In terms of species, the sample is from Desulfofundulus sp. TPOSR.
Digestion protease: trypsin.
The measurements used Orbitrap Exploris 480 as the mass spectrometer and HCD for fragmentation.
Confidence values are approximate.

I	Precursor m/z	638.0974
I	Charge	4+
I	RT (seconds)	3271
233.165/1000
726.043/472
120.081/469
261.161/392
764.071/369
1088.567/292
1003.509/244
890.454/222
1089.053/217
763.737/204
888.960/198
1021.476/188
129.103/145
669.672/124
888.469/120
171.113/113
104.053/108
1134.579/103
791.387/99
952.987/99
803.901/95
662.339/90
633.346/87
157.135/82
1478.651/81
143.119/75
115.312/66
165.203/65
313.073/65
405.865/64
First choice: LFIGLTEAVKDVEIMVEKEEEK
Reliability: fairly confident
Other contenders: none close
Modified residues: none
Precursor mass error: +10.1 ppm
Share of listed intensity explained: 78%
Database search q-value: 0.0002
From protein: DNA-directed RNA polymerase subunit alpha (rpoA, A0A1M6GAI9)
Observed mass: 2548.360 Da
Residues whose order the peaks leave open: L1-F2, G4-L5, A8-E13, I14-M15, K18-K22
Fragment matches: 233.165 a2 | 726.043 y19+++ | 120.081 Imm-F | 261.161 b2 | 764.071 y20+++ iso1 | 1088.567 y19++ | 1003.509 y17++ | 890.454 y7 | 763.737 y20+++ | 129.103 y1-H2O | 888.469 y15++ | 171.113 internal IG | 104.053 Imm-M | 1134.579 y9 | 791.387 y6 | 952.987 y16++ | 662.339 y5 | 143.119 internal IG-CO